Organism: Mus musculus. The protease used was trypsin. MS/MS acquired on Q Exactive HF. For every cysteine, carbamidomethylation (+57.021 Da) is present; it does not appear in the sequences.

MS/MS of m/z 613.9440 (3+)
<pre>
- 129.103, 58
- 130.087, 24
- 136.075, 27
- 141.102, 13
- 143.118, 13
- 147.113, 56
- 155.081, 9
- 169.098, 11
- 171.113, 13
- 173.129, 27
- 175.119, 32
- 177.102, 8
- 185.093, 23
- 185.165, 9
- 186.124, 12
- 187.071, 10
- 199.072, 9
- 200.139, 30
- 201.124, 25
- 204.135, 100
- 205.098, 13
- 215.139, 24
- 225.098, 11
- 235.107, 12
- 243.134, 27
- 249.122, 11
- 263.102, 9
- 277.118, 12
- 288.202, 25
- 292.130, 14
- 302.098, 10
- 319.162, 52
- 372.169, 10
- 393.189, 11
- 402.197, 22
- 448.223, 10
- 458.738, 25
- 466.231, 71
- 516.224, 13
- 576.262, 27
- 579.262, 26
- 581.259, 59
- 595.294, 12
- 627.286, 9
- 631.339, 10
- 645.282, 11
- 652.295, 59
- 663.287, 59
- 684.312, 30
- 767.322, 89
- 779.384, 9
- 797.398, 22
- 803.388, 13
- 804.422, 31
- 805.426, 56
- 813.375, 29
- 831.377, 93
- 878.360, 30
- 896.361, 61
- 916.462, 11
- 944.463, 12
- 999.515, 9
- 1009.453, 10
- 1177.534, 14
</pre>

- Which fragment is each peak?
  147.11 [y1 +K], 204.14 [y2 +G], 319.16 [y3 +D], 466.23 [y4 +F], 581.26 [y5 +D], 652.30 [y6 +A], 767.32 [y7 +D], 896.36 [y8 +E], 1009.45 [y9 +L], 1177.53 [y11 +PA], 205.10 [b2 +FG], 292.13 [b3 +S], 576.26 [b5 +FH], 663.29 [b6 +S], 831.38 [b8 +PA], 944.46 [b9 +L], 129.10 [y1-H2O], 130.09 [y1-NH3], 186.12 [y2-H2O], 448.22 [y4-H2O], 878.36 [y8-H2O], 645.28 [b6-H2O], 813.38 [b8-H2O], 177.10 [a2], 803.39 [a8], 141.10 [int PA-CO], 169.10 [int PA], 185.09 [int SP], 187.07 [int DA], 215.14 [int LE-CO], 225.10 [int HS], 235.11 [int SF], 243.13 [int LE], 263.10 [int DF], 302.10 [int DAD], 372.17 [int SFH], 393.19 [int HSPA]

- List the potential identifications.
  - FGSFHSPALEDADFDGK 99%

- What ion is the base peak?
  Ion y2 is the peak at m/z 204.135: the last 2 residues (GK), charge 1+.

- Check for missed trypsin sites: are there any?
  There are none.

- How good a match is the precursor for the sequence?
  That is an error of -0.5 ppm, since the calculated m/z is 613.9443.

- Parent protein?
  EH domain-containing protein 2 (Ehd2, Q8BH64), residues 42 to 58.